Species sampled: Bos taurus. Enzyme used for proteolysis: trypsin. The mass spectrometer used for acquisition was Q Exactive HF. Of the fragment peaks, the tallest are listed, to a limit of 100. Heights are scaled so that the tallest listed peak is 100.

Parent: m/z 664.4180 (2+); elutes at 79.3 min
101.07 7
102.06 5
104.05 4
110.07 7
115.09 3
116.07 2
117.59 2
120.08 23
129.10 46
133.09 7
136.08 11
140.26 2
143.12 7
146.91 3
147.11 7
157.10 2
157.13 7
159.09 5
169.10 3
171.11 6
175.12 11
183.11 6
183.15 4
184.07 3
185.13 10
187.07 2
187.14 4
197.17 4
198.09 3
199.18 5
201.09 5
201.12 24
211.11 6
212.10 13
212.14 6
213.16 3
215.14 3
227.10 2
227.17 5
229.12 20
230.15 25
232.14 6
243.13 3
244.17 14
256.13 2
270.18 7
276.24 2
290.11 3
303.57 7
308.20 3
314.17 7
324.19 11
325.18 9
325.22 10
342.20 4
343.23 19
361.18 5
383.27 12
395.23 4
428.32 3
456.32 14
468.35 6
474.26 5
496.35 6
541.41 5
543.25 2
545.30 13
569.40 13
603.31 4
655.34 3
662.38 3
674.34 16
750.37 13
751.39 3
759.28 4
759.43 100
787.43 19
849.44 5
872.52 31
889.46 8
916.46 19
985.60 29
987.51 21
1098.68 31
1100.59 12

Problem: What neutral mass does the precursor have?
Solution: 1326.821 Da, where the mass equals 2 times (m/z − 1.00728).

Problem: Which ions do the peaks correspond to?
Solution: 175.12 is y1 | 662.38 is y6 | 759.43 is y7 | 872.52 is y8 | 985.60 is y9 | 1098.68 is y10 | 230.15 is b2 | 343.23 is b3 | 456.32 is b4 | 569.40 is b5 | 212.14 is b2-18 | 325.22 is b3-18 | 428.32 is a4 | 541.41 is a5 | 468.35 is internal KLLL

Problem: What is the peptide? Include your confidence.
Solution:
- TKLLLPSLISSR (confident, 99%)
Probably mixed in: EVLAELEALEGR (2+), giving 229.12 is b2 | 232.14 is y2 | 342.20 is b3 | 361.18 is y3 | 474.26 is y4 | 545.30 is y5 | 674.34 is y6 | 787.43 is y7 | 987.51 is y9 | 1100.59 is y10